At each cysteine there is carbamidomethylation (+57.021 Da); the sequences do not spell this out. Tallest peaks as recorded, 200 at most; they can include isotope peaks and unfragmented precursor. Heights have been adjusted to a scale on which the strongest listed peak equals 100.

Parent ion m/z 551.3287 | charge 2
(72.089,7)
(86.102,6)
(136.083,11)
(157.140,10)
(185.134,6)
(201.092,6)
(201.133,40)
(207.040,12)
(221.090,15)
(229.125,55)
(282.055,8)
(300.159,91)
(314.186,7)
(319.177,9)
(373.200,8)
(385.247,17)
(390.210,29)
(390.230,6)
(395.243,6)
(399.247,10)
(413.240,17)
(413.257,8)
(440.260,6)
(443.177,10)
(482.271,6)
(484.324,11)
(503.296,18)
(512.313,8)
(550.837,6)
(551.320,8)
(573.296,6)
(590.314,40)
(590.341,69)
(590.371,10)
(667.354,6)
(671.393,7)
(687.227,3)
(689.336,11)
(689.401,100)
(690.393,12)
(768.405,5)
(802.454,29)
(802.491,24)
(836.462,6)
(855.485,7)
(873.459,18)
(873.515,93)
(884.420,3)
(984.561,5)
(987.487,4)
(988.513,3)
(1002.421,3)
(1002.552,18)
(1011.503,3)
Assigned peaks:
mz,ion
319.177,y3
390.210,y4
503.296,y5
590.314,y6
689.401,y7
802.491,y8
873.515,y9
1002.552,y10
229.125,b2
300.159,b3
413.240,b4
512.313,b5
373.200,y4-NH3
573.296,y6-NH3
671.393,y7-H2O
855.485,y9-H2O
984.561,y10-H2O
395.243,b4-H2O
201.133,a2
385.247,a4
551.320,parent^2+
201.092,internal EA
690.393,y7 iso1
Proposed sequence: VEAIVSLASGR
Confidence: confident
Runners-up: none
Monoisotopic mass: 1100.6190 Da | Error: +21.7 ppm | Matched intensity: 66% | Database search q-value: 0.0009 | Organism: Amphibalanus amphitrite

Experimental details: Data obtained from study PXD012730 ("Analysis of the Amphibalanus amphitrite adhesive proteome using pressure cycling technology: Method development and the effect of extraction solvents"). In terms of species, the sample is from Amphibalanus amphitrite. Conditions of this sample: material: adhesive (gummy glue). Digestion enzyme: trypsin. Mass spectrometer used: TripleTOF 5600.